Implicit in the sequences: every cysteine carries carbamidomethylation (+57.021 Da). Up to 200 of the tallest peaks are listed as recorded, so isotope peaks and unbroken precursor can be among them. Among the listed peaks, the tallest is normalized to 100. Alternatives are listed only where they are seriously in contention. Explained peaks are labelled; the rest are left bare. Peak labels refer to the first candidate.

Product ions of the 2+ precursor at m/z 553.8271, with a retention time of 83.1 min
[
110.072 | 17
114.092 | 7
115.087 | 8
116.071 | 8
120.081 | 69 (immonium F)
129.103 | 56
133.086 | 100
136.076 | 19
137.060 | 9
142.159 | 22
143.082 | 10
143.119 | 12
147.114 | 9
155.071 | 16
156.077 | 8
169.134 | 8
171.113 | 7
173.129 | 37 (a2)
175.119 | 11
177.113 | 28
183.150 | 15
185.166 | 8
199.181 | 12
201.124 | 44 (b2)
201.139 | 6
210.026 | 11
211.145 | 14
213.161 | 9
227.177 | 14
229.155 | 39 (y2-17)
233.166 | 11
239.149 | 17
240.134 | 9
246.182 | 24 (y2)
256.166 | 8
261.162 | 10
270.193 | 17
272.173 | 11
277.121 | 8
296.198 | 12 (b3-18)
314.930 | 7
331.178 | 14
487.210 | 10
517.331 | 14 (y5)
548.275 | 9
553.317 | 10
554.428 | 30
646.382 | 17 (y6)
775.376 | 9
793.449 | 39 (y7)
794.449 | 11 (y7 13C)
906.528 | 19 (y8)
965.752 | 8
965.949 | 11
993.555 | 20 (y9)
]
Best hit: LSIFETGIKV
Confidence: confident
Alternatives: none close
PTMs: none; Precursor mass error: +1.2 ppm; Explained intensity: 35%; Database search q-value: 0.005; Protein: ATP synthase subunit beta, chloroplastic (atpB, P06284); Location: 144-153; Organism: Marchantia polymorpha; Precursor neutral mass: 1105.640 Da; Peptide ends: one end was not made by the enzyme; Residues whose order the peaks leave open: T6-I8, K9-V10

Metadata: The sample is from Marchantia polymorpha. Digest: trypsin. Instrument: Q Exactive; fragmentation: HCD.